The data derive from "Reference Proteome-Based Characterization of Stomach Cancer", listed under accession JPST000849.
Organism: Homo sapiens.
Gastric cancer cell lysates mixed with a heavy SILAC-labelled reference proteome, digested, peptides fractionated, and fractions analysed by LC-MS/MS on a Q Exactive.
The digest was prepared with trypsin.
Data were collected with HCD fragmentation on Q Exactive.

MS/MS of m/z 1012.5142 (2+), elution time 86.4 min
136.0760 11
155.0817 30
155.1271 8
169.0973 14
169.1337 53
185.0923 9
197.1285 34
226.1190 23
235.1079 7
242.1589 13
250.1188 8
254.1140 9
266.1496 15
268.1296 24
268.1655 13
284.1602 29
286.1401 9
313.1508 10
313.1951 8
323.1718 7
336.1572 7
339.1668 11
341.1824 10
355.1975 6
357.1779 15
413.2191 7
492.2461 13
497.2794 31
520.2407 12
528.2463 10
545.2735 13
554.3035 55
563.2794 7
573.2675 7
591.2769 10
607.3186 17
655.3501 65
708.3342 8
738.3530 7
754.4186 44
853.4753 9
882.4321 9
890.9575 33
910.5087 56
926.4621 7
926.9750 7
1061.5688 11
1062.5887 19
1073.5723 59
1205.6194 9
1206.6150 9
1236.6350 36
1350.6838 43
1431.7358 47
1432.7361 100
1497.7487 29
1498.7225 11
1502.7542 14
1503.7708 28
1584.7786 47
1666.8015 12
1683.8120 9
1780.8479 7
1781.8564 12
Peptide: ATAPVSFNYYGVVTGPSASK[+8.0142] 99%
PTMs: a heavy SILAC label on K20
Molecular formula: C86[13C]6H138N20[15N]2O29
Precursor error: -0.2 ppm
Intensity explained: 63%
Backbone bonds with an ion: 15 of 19
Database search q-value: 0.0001
From protein: BRO1 domain-containing protein BROX (BROX, Q5VW32)
Measured neutral mass: 2023.014 Da
Explained peaks: imm. Y 136.0760; b2-H2O 155.0817; y1 155.1271; internal AP 169.0973; internal PV-CO 169.1337; internal PS 185.0923; internal PV 197.1285; b3-H2O 226.1190; internal SF 235.1079; y2 242.1589; internal PVS-H2O 266.1496; internal APV 268.1655; internal PVS 284.1602; internal GPSA 313.1508; y3 313.1951; b4-H2O 323.1718; b4 341.1824; internal APVS 355.1975; y5 497.2794; internal PVSFN 545.2735; y6 554.3035; y7 655.3501; internal PVSFNY 708.3342; y8 754.4186; y17-NH3++ 882.4321; y17++ 890.9575; y10 910.5087; y11 1073.5723; y12 1236.6350; y13 1350.6838; y14 1497.7487; y15 1584.7786